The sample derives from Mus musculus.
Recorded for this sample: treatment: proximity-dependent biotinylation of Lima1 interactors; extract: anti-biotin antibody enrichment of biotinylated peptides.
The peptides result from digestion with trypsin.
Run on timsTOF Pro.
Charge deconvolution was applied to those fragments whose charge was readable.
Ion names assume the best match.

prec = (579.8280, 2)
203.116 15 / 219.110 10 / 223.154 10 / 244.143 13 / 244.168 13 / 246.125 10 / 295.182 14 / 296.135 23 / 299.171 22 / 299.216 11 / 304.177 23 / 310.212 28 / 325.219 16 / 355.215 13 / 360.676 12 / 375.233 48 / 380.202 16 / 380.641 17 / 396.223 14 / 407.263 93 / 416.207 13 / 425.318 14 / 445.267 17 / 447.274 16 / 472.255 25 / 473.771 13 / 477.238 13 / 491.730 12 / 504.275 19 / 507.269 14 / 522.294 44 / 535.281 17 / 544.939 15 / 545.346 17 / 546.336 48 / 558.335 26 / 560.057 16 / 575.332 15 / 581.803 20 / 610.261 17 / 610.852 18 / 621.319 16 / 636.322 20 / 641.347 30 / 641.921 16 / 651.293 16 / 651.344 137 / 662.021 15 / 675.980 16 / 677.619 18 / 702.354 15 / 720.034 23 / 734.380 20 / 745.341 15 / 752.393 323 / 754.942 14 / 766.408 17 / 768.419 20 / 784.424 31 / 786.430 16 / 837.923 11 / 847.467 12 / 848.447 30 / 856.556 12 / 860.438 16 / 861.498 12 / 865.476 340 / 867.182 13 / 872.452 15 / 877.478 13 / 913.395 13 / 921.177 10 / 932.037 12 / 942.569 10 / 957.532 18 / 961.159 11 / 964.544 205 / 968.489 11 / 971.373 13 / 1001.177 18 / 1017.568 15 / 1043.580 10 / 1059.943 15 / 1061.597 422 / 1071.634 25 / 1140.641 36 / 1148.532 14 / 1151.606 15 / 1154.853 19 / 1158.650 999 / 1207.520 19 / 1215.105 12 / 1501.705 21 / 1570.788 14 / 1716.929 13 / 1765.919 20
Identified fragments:
m/z 310.212: int PVL
m/z 375.233: y3
m/z 407.263: b4
m/z 473.771: y8-H2O^2
m/z 504.275: y4
m/z 522.294: y9-H2O^2
m/z 651.344: y5
m/z 734.380: y6-H2O
m/z 752.393: y6
m/z 766.408: b7-H2O
m/z 784.424: b7
m/z 847.467: y7-H2O
m/z 848.447: y7-NH3
m/z 865.476: y7
m/z 964.544: y8
m/z 1043.580: y9-H2O
m/z 1061.597: y9
m/z 1158.650: parent
Matches:
1. PPVLTFELSR [0.99]
Explained intensity: 68%
Bond coverage: 7 of 9
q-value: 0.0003
Observed mass: 1157.641 Da
Peptide ends: one end was not made by the enzyme
Order taken from the database: L8-R10